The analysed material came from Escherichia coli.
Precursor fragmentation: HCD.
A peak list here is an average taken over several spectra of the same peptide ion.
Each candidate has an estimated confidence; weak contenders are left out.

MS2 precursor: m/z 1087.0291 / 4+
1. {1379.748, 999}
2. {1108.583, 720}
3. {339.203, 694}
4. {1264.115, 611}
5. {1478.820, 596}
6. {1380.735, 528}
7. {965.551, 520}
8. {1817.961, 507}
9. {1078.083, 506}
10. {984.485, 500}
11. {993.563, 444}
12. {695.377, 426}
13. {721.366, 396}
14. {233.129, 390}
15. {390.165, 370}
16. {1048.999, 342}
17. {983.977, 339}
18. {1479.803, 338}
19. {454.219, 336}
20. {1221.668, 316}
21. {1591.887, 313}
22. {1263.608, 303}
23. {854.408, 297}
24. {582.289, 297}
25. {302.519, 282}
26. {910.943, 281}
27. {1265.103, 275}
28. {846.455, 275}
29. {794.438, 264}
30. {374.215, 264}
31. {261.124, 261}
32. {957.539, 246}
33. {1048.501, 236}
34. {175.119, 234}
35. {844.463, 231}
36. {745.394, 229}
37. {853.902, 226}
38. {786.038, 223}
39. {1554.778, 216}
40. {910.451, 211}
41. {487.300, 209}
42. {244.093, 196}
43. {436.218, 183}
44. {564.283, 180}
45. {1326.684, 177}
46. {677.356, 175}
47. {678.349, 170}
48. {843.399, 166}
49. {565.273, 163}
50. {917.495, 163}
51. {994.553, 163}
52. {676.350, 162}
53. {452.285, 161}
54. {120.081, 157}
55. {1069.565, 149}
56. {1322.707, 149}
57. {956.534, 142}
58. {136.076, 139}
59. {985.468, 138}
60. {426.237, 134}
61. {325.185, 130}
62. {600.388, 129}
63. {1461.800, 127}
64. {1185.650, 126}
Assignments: 454.22: y(3) +C(cam)FK | 721.37: y(6) +PAV | 853.90: y(15)++ | 983.98: y(17)++ +FI | 1048.50: y(18)++ +E | 786.04: y(20)+++ +PY | 1263.61: b(12) | 910.45: b(17)++ | 120.08: imm F | 136.08: imm Y | 854.41: y(15)++ isotope | 910.94: b(17)++ isotope | 984.49: y(17)++ isotope | 1049.00: y(18)++ isotope
Top hit: Q(pyro)NASYQVAAYLADEIAKLGPYEFIC(cam)TGRPDEGIPAVC(cam)FK 60%